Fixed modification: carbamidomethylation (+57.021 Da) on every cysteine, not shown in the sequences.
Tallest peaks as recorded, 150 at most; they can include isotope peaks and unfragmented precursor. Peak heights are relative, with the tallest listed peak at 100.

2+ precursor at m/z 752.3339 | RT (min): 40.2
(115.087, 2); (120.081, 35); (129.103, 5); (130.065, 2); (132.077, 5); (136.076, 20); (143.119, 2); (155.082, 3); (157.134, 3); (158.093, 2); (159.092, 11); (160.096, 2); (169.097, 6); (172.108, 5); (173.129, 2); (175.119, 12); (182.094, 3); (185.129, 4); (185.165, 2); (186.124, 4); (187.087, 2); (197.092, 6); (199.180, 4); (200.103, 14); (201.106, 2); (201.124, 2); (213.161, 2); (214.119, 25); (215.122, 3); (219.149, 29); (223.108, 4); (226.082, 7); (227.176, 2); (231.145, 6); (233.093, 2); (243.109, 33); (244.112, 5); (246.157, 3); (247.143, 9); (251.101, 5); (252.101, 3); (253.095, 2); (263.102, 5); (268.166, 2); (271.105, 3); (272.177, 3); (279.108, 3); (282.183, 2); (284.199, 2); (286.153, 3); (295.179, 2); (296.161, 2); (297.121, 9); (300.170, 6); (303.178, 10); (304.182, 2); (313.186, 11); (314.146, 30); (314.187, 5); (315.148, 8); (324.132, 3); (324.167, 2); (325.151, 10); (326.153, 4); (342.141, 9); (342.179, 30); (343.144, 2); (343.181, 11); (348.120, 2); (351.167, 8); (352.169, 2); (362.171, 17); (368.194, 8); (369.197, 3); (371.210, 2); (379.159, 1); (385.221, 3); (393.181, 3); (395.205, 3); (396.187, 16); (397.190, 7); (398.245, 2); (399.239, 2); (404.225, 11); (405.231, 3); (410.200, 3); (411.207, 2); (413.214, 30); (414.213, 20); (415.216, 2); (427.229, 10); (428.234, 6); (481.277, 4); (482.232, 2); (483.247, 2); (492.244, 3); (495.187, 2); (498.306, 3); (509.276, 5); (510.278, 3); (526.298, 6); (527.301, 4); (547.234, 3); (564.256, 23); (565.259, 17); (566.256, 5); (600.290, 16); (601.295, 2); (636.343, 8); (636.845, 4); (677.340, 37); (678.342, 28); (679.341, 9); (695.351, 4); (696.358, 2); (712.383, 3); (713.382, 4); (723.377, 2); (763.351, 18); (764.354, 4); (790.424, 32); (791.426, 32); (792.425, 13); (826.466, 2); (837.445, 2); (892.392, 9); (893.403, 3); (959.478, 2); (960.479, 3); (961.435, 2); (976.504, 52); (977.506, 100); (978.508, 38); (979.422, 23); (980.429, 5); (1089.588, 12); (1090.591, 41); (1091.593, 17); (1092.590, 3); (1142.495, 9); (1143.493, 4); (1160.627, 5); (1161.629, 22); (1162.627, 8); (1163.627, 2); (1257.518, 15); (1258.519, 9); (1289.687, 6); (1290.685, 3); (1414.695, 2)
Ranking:
1. VFDYSEYWE[Dehydrated]GAR | probable
Modifications: dehydration on E9 | Chemical formula: C71H90N16O21 | Calculated monoisotopic mass: 1502.6466 Da | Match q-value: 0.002 | Taxon: Homo sapiens | Neutral mass: 1502.653 Da
Marked peaks: 120.081: immonium F | 136.076: immonium Y | 158.093: y1-NH3 | 159.092: immonium W | 160.096: immonium W iso1 | 175.119: y1 | 219.149: a2 | 246.157: y2 | 247.143: b2 | 286.153: y3-NH3 | 303.178: y3 | 304.182: y3 iso1 | 362.171: b3 | 600.290: y5 | 601.295: y5 iso1 | 763.351: y6 | 764.354: y6 iso1 | 892.392: y7 | 893.403: y7 iso1 | 979.422: y8 | 980.429: y8 iso1 | 1142.495: y9 | 1143.493: y9 iso1 | 1257.518: y10 | 1258.519: y10 iso1

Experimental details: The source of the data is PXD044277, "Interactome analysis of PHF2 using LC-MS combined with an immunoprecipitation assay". The sample was taken from Homo sapiens. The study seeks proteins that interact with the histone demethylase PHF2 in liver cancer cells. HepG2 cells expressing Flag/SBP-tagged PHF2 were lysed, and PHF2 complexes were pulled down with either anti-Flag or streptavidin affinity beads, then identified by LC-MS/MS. Sample conditions: strain: HepG2; material: cells; genotype: overexpression of Flag/SBP-tagged PHF2; extract: streptavidin affinity pull-down; treatment: bait: Flag/SBP-PHF2. For digestion, trypsin was used. The spectra come from Q Exactive, and fragmentation was by HCD.